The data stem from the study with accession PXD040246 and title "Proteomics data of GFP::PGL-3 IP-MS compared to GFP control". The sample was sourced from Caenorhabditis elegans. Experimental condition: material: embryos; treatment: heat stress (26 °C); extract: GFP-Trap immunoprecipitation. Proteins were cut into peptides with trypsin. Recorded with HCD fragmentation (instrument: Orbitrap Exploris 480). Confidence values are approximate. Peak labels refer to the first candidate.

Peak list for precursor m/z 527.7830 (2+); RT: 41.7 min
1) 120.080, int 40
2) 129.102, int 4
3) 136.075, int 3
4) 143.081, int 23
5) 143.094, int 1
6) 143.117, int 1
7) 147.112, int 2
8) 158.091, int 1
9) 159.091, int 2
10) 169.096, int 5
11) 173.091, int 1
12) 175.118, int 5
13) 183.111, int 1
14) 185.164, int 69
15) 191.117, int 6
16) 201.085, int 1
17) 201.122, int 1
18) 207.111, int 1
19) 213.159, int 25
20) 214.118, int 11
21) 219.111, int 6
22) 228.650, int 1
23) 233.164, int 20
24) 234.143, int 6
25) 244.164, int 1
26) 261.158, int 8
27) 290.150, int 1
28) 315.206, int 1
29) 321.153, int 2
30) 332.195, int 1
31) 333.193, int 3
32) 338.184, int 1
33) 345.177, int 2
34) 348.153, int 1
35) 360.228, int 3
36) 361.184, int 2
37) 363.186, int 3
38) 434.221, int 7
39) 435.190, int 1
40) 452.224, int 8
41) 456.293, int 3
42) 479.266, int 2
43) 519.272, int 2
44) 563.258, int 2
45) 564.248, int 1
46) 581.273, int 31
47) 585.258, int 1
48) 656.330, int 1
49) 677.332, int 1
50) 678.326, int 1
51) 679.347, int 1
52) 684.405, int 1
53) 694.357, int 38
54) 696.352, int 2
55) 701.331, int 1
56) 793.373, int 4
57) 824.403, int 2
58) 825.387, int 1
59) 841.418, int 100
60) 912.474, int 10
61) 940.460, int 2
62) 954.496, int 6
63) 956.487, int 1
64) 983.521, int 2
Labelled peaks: 147.112 -> y1 +K, 234.143 -> y2 +S, 363.186 -> y3 +E, 434.221 -> y4 +A, 912.474 -> y8, 983.521 -> y9 +A, 143.081 -> b2 +AA, 214.118 -> b3 +A, 361.184 -> b4 +F, 129.102 -> y1-H2O, 345.177 -> y3-H2O, 824.403 -> y7-NH3, 333.193 -> a4, 519.272 -> precursor-NH3++, 290.150 -> internal-AAF, 332.195 -> internal-AFL, 348.153 -> internal-FAE, 479.266 -> internal-AFLF, 120.080 -> imm F
Call: AAAFLFAESK
Posterior probability: 99%
Mods: none
Molecular formula: C50H75N11O14
Error: +1.8 ppm
Intensity explained: 25%
Backbone bonds with an ion: 8 of 9
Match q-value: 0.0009
From protein: Kinesin like protein (klp-16, G5ECC0)
Position in protein: 352-361
Species: Caenorhabditis elegans
Observed mass: 1053.551 Da